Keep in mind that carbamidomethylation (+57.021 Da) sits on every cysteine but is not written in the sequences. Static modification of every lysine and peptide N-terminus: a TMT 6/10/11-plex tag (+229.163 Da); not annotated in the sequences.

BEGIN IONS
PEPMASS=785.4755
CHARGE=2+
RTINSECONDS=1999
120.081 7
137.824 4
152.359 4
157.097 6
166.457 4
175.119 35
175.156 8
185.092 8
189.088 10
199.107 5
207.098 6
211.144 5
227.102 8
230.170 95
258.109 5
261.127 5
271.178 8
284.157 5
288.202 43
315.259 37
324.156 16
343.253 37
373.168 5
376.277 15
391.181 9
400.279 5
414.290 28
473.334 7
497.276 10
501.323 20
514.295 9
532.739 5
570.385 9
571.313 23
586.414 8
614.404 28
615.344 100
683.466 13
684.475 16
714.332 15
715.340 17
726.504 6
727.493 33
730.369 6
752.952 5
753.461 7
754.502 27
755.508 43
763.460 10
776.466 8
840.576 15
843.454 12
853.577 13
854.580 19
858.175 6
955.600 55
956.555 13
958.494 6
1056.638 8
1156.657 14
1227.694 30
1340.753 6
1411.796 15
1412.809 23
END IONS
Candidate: IASLILN[+0.9840]TPELR
Confidence: almost certain
Mods: deamidation on N7
Calculated monoisotopic mass: 1568.9340 Da
Mass error: +1.5 ppm
Share of listed intensity explained: 61%
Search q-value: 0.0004
Protein match: Aspartate aminotransferase, mitochondrial (GOT2, P00508)
Protein positions: 319-330
Protein's organism: Gallus gallus
Neutral mass: 1568.936 Da
Ion assignments:
615.344 → y5
230.170 → cleaved tag
955.600 → b7
288.202 → y2
315.259 → a1
343.253 → b1
175.119 → y1
727.493 → b5
1227.694 → y11
414.290 → b2
614.404 → b4
501.323 → b3
840.576 → b6
1156.657 → y10
843.454 → y7
497.276 → y4-NH3
514.295 → y4
271.178 → y2-NH3
227.102 → int(PE)
1056.638 → b8
586.414 → a4
776.466 → parent-H2O(2+)
473.334 → a3
730.369 → y6
199.107 → int(TP)

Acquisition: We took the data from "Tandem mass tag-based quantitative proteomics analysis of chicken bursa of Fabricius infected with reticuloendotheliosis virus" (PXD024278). In terms of species, the sample is from Gallus gallus. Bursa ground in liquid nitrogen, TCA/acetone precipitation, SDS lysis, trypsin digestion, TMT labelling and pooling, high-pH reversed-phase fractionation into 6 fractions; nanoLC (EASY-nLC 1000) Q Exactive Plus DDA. The sample: strain: specific-pathogen-free chicken; material: bursa of Fabricius; fraction: 5. Proteins were cut into peptides with trypsin. Instrument = Q Exactive Plus; fragmentation = HCD.